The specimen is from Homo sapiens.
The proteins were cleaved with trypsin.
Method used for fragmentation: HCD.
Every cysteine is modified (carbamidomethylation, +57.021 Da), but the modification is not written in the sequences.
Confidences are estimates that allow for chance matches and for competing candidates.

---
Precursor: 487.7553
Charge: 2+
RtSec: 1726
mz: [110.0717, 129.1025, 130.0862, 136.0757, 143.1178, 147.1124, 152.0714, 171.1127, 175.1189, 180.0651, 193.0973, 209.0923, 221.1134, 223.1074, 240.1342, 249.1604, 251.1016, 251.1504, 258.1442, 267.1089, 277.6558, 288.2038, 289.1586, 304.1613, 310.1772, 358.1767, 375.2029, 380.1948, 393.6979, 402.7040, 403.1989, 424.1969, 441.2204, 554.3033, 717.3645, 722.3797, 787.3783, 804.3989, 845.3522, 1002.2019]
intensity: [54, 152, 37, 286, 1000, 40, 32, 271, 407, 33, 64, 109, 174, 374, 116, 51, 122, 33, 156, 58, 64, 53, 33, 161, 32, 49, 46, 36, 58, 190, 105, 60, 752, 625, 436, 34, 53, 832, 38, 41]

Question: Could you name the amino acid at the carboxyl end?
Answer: Arginine [R].

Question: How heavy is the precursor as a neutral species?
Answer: By the relation M = (m/z − 1.00728) × 2, M is 973.496 Da.

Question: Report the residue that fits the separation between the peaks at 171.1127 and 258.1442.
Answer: The gap is 87.0315, which matches serine (S), residue mass 87.0320.

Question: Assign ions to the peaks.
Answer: 175.1189: y1, 304.1613: y2, 441.2204: y3, 554.3033: y4, 277.6558: y4++, 717.3645: y5, 804.3989: y6, 402.7040: y6++, 171.1127: b2, 258.1442: b3, 424.1969: y3-NH3, 787.3783: y6-NH3, 393.6979: y6-H2O++, 240.1342: b3-H2O, 403.1989: b4-H2O, 143.1178: a2, 223.1074: internal SY-CO, 251.1016: internal SY, 251.1504: internal IH, 267.1089: internal HQ[Deamidated], 380.1948: internal IHQ[Deamidated], 110.0717: immonium H, 136.0757: immonium Y

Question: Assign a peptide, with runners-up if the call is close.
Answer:
#1 GLSYIHQ[Deamidated]R, 99%

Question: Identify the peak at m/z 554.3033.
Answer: m/z 554.3033 is identified as y4, representing the last 4 residues (IHQR), charge 1+.

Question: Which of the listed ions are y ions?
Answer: y1, y2, y3, y4, y5 and y6.